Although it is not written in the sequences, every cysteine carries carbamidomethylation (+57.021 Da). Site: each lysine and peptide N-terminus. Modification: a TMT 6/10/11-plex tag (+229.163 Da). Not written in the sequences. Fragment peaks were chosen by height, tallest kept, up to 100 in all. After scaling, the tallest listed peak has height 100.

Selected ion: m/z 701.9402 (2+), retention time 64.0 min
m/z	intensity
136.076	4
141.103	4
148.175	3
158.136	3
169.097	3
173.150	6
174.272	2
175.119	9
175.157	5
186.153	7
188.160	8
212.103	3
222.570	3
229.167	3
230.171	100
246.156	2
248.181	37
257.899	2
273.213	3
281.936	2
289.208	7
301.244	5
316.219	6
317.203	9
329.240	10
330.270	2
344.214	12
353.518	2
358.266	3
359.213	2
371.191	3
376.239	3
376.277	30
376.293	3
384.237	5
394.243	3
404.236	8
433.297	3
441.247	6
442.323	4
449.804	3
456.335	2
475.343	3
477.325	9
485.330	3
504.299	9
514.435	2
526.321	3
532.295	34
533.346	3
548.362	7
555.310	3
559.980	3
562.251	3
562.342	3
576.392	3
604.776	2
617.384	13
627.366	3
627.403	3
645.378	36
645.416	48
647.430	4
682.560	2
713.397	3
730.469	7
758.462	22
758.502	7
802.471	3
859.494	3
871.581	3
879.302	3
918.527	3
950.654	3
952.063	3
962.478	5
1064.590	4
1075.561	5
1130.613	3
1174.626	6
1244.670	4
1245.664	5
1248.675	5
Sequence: SSQLLPATK, 90%
Precursor mass error: +4.4 ppm
Bond coverage: 8 of 8
Precursor neutral mass: 1401.866 Da
Peak labels: y1+ = 376.277; y2+ = 477.325; y3+ = 548.362; y4+ = 645.416; y5+ = 758.502; y6+ = 871.581; b1+ = 317.203; b2+ = 404.236; b3+ = 532.295; b4+ = 645.378; b5+ = 758.462; y1-H2O+ = 358.266; y4-H2O+ = 627.403; b4-H2O+ = 627.366; a1+ = 289.208; a2+ = 376.239; a3+ = 504.299; a4+ = 617.384; a5+ = 730.469; cleaved tag = 230.171

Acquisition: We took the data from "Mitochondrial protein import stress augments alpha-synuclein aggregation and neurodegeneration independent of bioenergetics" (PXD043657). The sample material stems from Mus musculus. Conditions of this sample: material: spinal cord, Triton X-100 insoluble fraction; extract: 0.5% Triton X-100 insoluble fraction. The protease here was trypsin. Analysis was carried out on Orbitrap Fusion Lumos.